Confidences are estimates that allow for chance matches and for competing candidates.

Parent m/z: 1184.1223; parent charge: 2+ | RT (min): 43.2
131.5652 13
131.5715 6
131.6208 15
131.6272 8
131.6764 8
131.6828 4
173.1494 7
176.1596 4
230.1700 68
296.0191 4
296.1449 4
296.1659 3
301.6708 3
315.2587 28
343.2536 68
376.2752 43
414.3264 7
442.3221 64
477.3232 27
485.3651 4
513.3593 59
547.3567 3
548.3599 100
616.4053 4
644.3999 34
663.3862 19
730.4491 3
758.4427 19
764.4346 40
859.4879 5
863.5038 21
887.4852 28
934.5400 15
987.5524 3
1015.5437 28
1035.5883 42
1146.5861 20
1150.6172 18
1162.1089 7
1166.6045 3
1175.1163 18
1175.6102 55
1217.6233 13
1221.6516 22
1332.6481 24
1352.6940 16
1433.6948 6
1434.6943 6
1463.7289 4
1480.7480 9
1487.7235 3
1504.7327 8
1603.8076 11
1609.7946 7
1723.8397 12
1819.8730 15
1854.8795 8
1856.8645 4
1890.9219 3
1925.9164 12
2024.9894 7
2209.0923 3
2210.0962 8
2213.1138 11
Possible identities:
- (+229.16)-IVAMNEQMADTAVTDATK(+229.16) - 99%
Mass error: +3.1 ppm
Share of listed intensity explained: 89%
Bond coverage: 17 of 17
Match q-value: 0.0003
Observed mass: 2366.230 Da
Annotated peaks: 376.2752 = y1, 477.3232 = y2, 548.3599 = y3, 663.3862 = y4, 764.4346 = y5, 863.5038 = y6, 934.5400 = y7, 1035.5883 = y8, 1150.6172 = y9, 1221.6516 = y10, 1352.6940 = y11, 1480.7480 = y12, 1609.7946 = y13, 1723.8397 = y14, 1854.8795 = y15, 1925.9164 = y16, 2024.9894 = y17, 343.2536 = b1, 442.3221 = b2, 513.3593 = b3, 644.3999 = b4, 758.4427 = b5, 887.4852 = b6, 1015.5437 = b7, 1146.5861 = b8, 1217.6233 = b9, 1332.6481 = b10, 1433.6948 = b11, 1504.7327 = b12, 1603.8076 = b13, 1819.8730 = b15, 1890.9219 = b16, 1463.7289 = y12-NH3, 315.2587 = a1, 414.3264 = a2, 485.3651 = a3, 616.4053 = a4, 730.4491 = a5, 859.4879 = a6, 987.5524 = a7, 1175.1163 = p-H2O++, 1175.6102 = p-NH3++, 230.1700 = tag ion, 1434.6943 = b11 isotope

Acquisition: Origin (species): Oceanidesulfovibrio marinus. Conditions of this sample: run type: fraction series; strain: CS1; material: cells. Cleaved with trypsin. Fragmentation was carried out by HCD, with Q Exactive Plus as the instrument.